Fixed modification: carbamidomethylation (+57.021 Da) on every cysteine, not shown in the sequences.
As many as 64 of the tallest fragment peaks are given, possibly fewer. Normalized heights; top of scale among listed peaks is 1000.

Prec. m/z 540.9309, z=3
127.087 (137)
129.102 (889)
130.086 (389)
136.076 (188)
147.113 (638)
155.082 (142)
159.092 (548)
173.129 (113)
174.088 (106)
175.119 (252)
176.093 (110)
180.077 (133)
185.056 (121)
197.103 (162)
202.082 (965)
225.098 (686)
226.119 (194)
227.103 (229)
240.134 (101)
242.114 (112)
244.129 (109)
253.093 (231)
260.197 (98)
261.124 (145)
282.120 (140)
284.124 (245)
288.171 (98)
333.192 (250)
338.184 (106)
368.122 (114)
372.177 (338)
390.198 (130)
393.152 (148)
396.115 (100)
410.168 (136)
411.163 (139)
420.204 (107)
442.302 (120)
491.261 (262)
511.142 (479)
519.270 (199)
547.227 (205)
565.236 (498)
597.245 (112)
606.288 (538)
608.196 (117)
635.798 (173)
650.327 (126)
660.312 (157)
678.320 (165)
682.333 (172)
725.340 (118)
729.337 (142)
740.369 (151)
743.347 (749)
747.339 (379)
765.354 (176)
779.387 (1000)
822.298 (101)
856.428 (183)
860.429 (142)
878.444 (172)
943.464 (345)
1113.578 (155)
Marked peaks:
127.087	int GP-CO
129.102	y1-H2O
130.086	y1-NH3
147.113	y1
155.082	int GP
159.092	W immonium
197.103	a2
225.098	b2
227.103	int PE
242.114	int SGP
253.093	int HD
282.120	b3
284.124	int GPE
333.192	y2
338.184	int SIH
372.177	y6++
411.163	int HDGT
420.204	y7-NH3++
491.261	y4
547.227	b6-H2O
565.236	b6
606.288	y5
635.798	b13-H2O++
650.327	a7
660.312	b7-H2O
678.320	b7
725.340	y6-H2O
743.347	y6
747.339	b8-H2O
765.354	b8
856.428	y7
860.429	b9-H2O
878.444	b9
943.464	y8
1113.578	y10
Plausible peptides:
* HSGPEGLSIHDGTWK (almost certain)
Mods: none | Formula: C71H105N21O23 | Mass error: +1.0 ppm | Protein's organism: Homo sapiens | Stretches of unproven order: H1-S2, P4-E5, G12-T13

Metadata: Sample: Homo sapiens. The sample: clinical group: histologically normal; time: adult; material: monocytes; extract: basic reversed-phase peptide fractionation; method: basic reversed-phase fractionation, LTQ Orbitrap Elite; fraction: 04. The fragmentation method was HCD.